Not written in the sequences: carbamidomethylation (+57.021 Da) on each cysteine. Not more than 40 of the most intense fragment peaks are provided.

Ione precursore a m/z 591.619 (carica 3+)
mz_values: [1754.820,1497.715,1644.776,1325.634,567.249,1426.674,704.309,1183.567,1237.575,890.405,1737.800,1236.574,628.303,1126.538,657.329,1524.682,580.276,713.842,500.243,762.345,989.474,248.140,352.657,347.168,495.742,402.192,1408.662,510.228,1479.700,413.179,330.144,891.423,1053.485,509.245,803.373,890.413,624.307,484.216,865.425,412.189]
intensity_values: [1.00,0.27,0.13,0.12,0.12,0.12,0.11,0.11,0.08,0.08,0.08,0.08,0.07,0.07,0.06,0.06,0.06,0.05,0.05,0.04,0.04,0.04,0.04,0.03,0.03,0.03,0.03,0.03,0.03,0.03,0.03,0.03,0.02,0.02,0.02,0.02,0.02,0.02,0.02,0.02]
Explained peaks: 248.140 -> a2+, 330.144 -> b3-NH3+, 347.168 -> b3+, 352.657 -> y6++, 402.192 -> y7++, 510.228 -> y4+, 567.249 -> y5+, 704.309 -> y6+, 713.842 -> b13++, 762.345 -> b14-H2O++, 803.373 -> y7+, 865.425 -> b8-H2O+, 890.413 -> y8+, 891.423 -> y8+ isotope, 989.474 -> y9+, 1126.538 -> y10+, 1236.574 -> y11-H2O+, 1237.575 -> y11-NH3+, 1325.634 -> y12+, 1408.662 -> b13-H2O+, 1426.674 -> b13+, 1479.700 -> y14-H2O+, 1497.715 -> y14+, 1524.682 -> b14-NH3+, 1644.776 -> y15+
Sequences that fit:
1. QFATAQHVSVHGYN[Deamidated]GR (confidence 0.75)
Neutral mass: 1771.835 Da

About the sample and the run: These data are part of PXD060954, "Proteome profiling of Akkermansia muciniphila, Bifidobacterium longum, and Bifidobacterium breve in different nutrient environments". The sample comes from Akkermansia muciniphila ATCC BAA-835. Conditions of this sample: strain: ATCC BAA-835; treatment: monoculture; medium: BHI base medium; material: cell pellet; time: 24 h. Proteolytic enzyme: trypsin. Acquisition was done on timsTOF Pro.